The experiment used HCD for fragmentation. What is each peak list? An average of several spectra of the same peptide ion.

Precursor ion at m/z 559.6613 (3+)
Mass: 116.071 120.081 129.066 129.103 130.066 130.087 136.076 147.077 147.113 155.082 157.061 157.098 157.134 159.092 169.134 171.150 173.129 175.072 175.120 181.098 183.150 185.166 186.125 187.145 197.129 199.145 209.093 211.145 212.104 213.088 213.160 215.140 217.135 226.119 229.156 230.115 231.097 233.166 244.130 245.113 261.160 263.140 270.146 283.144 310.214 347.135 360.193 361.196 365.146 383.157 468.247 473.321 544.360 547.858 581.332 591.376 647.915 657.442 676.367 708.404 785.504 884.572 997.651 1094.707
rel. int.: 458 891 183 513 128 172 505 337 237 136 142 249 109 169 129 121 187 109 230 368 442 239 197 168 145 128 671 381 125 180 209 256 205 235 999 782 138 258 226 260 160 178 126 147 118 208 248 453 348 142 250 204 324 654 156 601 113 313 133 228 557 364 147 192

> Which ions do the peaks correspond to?
147.113 [y1]; 473.321 [y4]; 544.360 [y5]; 657.442 [y6]; 785.504 [y7]; 884.572 [y8]; 997.651 [y9]; 1094.707 [y10]; 547.858 [y10++]; 591.376 [y11++]; 647.915 [y12++]; 209.093 [b2]; 383.157 [b4]; 129.103 [y1-H2O]; 130.087 [y1-NH3]; 365.146 [b4-H2O]; 181.098 [a2]; 310.214 [internal PLV]

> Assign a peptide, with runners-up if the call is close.
Q[Gln->pyro-Glu]PSSLSPLVQLAGIRK, probability 99%